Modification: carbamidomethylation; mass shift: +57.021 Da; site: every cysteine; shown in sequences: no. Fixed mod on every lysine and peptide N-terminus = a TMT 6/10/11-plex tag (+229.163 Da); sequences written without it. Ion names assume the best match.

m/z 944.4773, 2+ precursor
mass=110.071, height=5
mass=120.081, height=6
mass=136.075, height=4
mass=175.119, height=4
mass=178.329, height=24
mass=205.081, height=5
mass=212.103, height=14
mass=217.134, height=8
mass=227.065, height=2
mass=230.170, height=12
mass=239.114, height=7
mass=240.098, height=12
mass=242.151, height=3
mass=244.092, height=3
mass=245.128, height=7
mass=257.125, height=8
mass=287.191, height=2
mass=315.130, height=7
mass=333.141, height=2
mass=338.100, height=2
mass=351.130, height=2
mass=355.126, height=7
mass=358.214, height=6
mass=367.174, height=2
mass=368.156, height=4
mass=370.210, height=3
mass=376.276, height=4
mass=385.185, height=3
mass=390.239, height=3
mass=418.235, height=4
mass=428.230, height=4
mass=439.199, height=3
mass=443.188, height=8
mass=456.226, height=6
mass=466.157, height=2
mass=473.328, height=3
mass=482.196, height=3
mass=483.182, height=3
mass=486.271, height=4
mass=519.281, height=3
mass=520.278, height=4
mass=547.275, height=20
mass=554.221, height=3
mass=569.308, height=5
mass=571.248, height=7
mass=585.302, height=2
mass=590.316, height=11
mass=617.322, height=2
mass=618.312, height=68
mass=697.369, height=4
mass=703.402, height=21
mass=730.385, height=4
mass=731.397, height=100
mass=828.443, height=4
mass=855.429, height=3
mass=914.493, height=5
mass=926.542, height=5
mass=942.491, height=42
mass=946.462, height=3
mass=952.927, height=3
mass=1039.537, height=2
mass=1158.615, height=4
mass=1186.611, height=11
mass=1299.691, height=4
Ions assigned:
mz,ion
120.081,Imm-F
205.081,y2
212.103,internal PN
217.134,internal PF-28
230.170,tag ion
242.151,internal IQ
244.092,internal QD
245.128,internal PF
257.125,internal QQ
287.191,b1
315.130,y3-18
333.141,y3
358.214,internal PFI
370.210,internal IQQ
385.185,internal QQQ
390.239,a2
418.235,b2
443.188,y4-18
456.226,internal PNPF
486.271,internal PFIQ
519.281,a3
547.275,b3
569.308,internal PNPFI
571.248,y5-18
590.316,a4
618.312,b4
697.369,internal PNPFIQ
703.402,a5
731.397,b5
828.443,b6
914.493,a7
942.491,b7
946.462,y8
1039.537,b8
1158.615,a9
1186.611,b9
1299.691,b10
Peptide candidates:
* GMEAIPNPFIQQQDA (0.99)
Precursor mass error: +0.1 ppm | Bond coverage: 12 of 14 | Taxon: Homo sapiens | Observed mass: 1886.940 Da | Specificity: one end was not made by the enzyme

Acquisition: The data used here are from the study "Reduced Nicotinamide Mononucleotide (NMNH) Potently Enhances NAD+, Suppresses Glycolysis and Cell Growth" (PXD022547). The biological material was derived from Homo sapiens. Experimental condition: material: cultured cells. enzyme=trypsin. Mass spectrometer: Orbitrap Fusion Lumos. Fragmentation method: HCD.